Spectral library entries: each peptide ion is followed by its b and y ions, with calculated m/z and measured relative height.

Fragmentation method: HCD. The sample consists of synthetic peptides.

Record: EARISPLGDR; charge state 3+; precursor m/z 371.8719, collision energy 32
347.167[1.000] = y3
557.304[0.577] = y5
175.119[0.508] = y1
460.251[0.458] = y4
357.188[0.113] = b3
279.156[0.108] = y5(2+)
327.682[0.040] = b6(2+)
290.146[0.036] = y2
492.783[0.032] = y9(2+)
470.272[0.029] = b4
457.264[0.022] = y8(2+)
644.336[0.013] = y6
201.087[0.010] = b2
757.420[0.004] = y7
174.087[0.004] = y3(2+)
230.629[0.003] = y4(2+)

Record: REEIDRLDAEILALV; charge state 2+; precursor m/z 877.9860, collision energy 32
514.262[1.000] = b8(2+)
762.904[0.647] = b13(2+)
819.446[0.633] = b14(2+)
727.386[0.490] = b12(2+)
643.305[0.380] = b5
614.302[0.360] = b10(2+)
1112.667[0.240] = y10
670.844[0.192] = b11(2+)
231.170[0.064] = y2

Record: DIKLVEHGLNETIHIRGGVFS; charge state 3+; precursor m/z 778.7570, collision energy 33
872.474[1.000] = y8
818.931[0.745] = y15(2+)
470.297[0.641] = b4
932.987[0.611] = y17(2+)
989.529[0.578] = y18(2+)
735.415[0.539] = y7
622.331[0.480] = y6
253.118[0.385] = y2
750.402[0.375] = y14(2+)
883.453[0.351] = y16(2+)
721.891[0.349] = y13(2+)
1053.576[0.347] = y19(2+)
436.741[0.331] = y8(2+)
229.118[0.296] = b2
985.558[0.259] = y9
1086.605[0.244] = y10
106.050[0.224] = y1
1041.576[0.196] = b19(2+)
446.748[0.171] = b8(2+)
624.833[0.165] = b11(2+)
357.213[0.160] = b3
1329.691[0.157] = y12
569.366[0.156] = b5
1215.648[0.143] = y11
560.311[0.136] = b10(2+)
835.467[0.130] = b7
892.489[0.121] = b8
698.408[0.116] = b6
800.428[0.112] = b14(2+)
543.806[0.108] = y10(2+)
675.357[0.093] = b12(2+)
665.349[0.089] = y12(2+)
992.042[0.076] = b18(2+)
493.283[0.057] = y9(2+)

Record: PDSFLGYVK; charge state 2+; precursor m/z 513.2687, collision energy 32
928.477[1.000] = y8
813.451[0.725] = y7
213.087[0.466] = b2
466.266[0.378] = y4
579.350[0.283] = y5
147.113[0.281] = y1
300.119[0.215] = b3
246.181[0.205] = y2
726.419[0.171] = y6
409.245[0.104] = y3
447.187[0.072] = b4
617.293[0.069] = b6
780.356[0.061] = b7
560.271[0.034] = b5
879.425[0.011] = b8

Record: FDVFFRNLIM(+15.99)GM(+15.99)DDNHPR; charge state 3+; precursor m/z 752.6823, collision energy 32
272.172[1.000] = y2
263.103[0.562] = b2
1039.536[0.229] = b8
523.274[0.208] = y4
947.938[0.201] = y15(2+)
362.171[0.172] = b3
957.384[0.165] = y8
1152.620[0.148] = b9
638.300[0.144] = y5
926.452[0.141] = b7
874.404[0.127] = y14(2+)
175.119[0.118] = y1
520.272[0.105] = b8(2+)
1104.420[0.100] = y9
1054.986[0.088] = y17(2+)
997.472[0.076] = y16(2+)
552.714[0.075] = y9(2+)
812.409[0.066] = b6
409.231[0.060] = y3
479.196[0.056] = y8(2+)
800.870[0.046] = y13(2+)
319.654[0.025] = y5(2+)

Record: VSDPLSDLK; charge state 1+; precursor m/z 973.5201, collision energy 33
672.393[1.000] = y6
462.256[0.315] = y4
260.197[0.206] = y2
714.330[0.121] = b7
375.224[0.115] = y3
399.187[0.095] = b4
512.271[0.082] = b5
787.420[0.080] = y7
302.135[0.080] = b3
147.113[0.076] = y1
575.340[0.058] = y5
827.415[0.051] = b8
874.452[0.047] = y8
599.304[0.043] = b6
187.108[0.009] = b2

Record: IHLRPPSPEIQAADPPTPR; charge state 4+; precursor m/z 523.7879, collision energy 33
567.325[1.000] = y5
284.166[0.646] = y5(2+)
470.272[0.511] = y4
514.288[0.423] = b9(2+)
570.830[0.371] = b10(2+)
634.859[0.339] = b11(2+)
251.150[0.252] = b2
670.378[0.145] = b12(2+)
1027.568[0.101] = b9
520.335[0.075] = b4
364.234[0.066] = b3
1140.652[0.059] = b10
682.352[0.058] = y6
801.473[0.053] = b7
272.172[0.051] = y2
175.119[0.050] = y1
763.410[0.047] = b14(2+)
235.640[0.043] = y4(2+)
373.219[0.041] = y3
898.526[0.035] = b8
824.426[0.032] = y8
705.896[0.029] = b13(2+)
423.575[0.025] = b11(3+)
447.254[0.020] = b12(3+)
341.680[0.016] = y6(2+)
646.336[0.014] = y12(2+)

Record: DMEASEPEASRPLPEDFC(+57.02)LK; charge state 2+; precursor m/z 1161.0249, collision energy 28
829.914[1.000] = y14(2+)
567.296[0.812] = y4
1103.511[0.686] = y19(2+)
973.470[0.509] = y17(2+)
908.418[0.419] = y7
1658.821[0.299] = y14
376.117[0.280] = b3
1118.555[0.266] = y9
420.228[0.251] = y3
937.951[0.234] = y16(2+)
1413.631[0.231] = b13
260.197[0.223] = y2
1203.495[0.193] = b11
682.323[0.180] = y5
1037.991[0.167] = y18(2+)
447.154[0.153] = b4
247.075[0.126] = b2
663.229[0.124] = b6
534.186[0.070] = b5
1754.754[0.070] = b16
147.113[0.070] = y1
1361.688[0.069] = y11
894.435[0.056] = y15(2+)
1274.656[0.055] = y10
1432.725[0.053] = y12
1639.727[0.049] = b15
1031.430[0.044] = b18(2+)

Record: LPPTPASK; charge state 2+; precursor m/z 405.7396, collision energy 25
349.198[1.000] = y7(2+)
600.335[0.957] = y6
211.144[0.240] = b2
402.235[0.120] = y4
697.388[0.117] = y7
300.671[0.054] = y6(2+)
503.282[0.015] = y5
234.145[0.007] = y2
147.113[0.007] = y1
409.245[0.002] = b4
305.182[0.002] = y3

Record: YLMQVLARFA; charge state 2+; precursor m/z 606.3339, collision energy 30
935.513[1.000] = y8
676.414[0.935] = y6
277.155[0.746] = b2
577.346[0.710] = y5
804.473[0.572] = y7
464.262[0.318] = y4
393.224[0.132] = y3
1048.597[0.108] = y9
635.322[0.090] = b5

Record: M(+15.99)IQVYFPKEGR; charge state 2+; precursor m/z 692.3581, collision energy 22
896.462[1.000] = y7
586.331[0.685] = y5
562.298[0.666] = y9(2+)
995.531[0.559] = y8
733.399[0.548] = y6
1123.589[0.518] = y9
488.254[0.425] = b4
232.140[0.371] = y2
651.317[0.366] = b5
389.185[0.363] = b3
798.385[0.296] = b6
261.127[0.280] = b2
1152.576[0.190] = b9

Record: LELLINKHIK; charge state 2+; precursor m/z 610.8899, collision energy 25
489.827[1.000] = y8(2+)
243.134[0.584] = b2
752.478[0.450] = y6
356.218[0.439] = b3
639.394[0.327] = y5
865.562[0.308] = y7
554.348[0.285] = y9(2+)
978.646[0.273] = y8
537.837[0.218] = b9(2+)
397.256[0.201] = y3
469.302[0.194] = b4
147.113[0.184] = y1
260.197[0.174] = y2
1074.667[0.163] = b9
481.295[0.161] = b8(2+)
433.285[0.092] = y7(2+)
582.386[0.066] = b5
525.351[0.065] = y4
961.583[0.055] = b8
824.524[0.050] = b7
1107.688[0.026] = y9
376.742[0.023] = y6(2+)
696.429[0.023] = b6